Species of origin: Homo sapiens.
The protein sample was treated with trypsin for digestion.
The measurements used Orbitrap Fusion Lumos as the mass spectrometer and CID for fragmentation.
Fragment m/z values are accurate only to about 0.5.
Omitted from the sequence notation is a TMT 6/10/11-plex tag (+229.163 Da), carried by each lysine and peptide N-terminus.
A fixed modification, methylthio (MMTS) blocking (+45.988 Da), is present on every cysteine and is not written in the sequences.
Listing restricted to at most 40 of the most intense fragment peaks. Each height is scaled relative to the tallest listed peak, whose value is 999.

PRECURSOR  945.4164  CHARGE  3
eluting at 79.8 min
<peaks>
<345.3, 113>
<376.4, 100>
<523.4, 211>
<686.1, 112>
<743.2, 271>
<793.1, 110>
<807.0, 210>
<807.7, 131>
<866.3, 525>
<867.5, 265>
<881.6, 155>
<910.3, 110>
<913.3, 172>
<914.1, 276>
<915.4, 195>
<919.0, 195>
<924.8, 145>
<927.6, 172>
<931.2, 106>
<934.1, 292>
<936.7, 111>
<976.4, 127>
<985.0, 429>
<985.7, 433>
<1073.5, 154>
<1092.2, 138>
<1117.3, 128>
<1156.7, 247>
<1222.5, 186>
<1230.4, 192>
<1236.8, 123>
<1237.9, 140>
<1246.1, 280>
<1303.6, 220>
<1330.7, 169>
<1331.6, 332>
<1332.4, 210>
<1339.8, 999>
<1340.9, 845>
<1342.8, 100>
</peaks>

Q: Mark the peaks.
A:
523.4,y2
915.4,y5
1073.5,y7
1222.5,y8
985.0,y12++
1117.3,y14++
345.3,b1
866.3,b5
686.1,b7++
743.2,b8++
807.0,b9++
881.6,b10++
910.3,b11++
1092.2,b14++
1156.7,b15++
1230.4,b16++
1236.8,y16-H2O++
376.4,y1 or b4++
867.5,b5 isotope

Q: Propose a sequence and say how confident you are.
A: DQECDKFNQCGTCNEFK (high)

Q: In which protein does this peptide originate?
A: Cathepsin Z (CTSZ, Q9UBR2), residues 161 to 177.

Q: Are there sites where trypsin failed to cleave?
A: n = 1; after K6.

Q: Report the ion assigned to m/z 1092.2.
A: At m/z 1092.2 the ion is b14++, which denotes the first 14 residues (DQECDKFNQCGTCN), charge 2+.

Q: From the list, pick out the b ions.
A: b1, b5, b7, b8, b9, b10, b11, b14, b15 and b16.